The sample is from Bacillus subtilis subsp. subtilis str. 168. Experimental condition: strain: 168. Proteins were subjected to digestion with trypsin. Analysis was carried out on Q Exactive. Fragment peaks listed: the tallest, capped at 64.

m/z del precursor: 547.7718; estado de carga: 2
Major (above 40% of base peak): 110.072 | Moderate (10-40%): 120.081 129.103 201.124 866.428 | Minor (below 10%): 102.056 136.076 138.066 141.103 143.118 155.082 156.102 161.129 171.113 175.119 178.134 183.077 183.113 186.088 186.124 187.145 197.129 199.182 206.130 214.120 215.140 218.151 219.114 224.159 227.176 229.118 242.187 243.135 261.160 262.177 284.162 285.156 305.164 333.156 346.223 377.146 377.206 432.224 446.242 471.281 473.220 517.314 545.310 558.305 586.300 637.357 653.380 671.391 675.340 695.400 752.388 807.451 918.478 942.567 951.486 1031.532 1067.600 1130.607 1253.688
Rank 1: no peptide assigned